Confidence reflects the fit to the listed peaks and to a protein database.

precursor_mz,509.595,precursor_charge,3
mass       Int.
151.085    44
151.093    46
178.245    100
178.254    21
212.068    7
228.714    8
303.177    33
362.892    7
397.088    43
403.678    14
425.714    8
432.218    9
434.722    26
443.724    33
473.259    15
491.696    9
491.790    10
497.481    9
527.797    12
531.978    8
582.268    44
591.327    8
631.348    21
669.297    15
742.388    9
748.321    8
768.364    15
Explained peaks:
- y2, 303.18
- y3, 432.22
- y8^2, 473.26
- b4, 582.27
- y5, 631.35
- b5, 669.30
- y6-NH3, 742.39
- b6, 768.36
Rank 1: RYFDSVQAKEQR, probability 99%
Mods: none; Calculated monoisotopic mass: 1525.7637 Da; Matched intensity: 28%; Bonds covered: 6 of 11; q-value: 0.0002; From protein: E3 ubiquitin-protein ligase UBR2 (UBR2, Q8IWV8)

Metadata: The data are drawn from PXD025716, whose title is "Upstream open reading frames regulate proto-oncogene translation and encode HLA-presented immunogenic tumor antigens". Species: Homo sapiens. Conditions of this sample: material: CD34-enriched hematopoietic progenitor cells from mobilized blood; clinical group: benign (no hematological malignancy); extract: HLA class I peptides (W6/32 immunoaffinity); method: nano-LC-MS/MS, Orbitrap Fusion Lumos, CID, positive. Protease: none. Fragmentation: CID.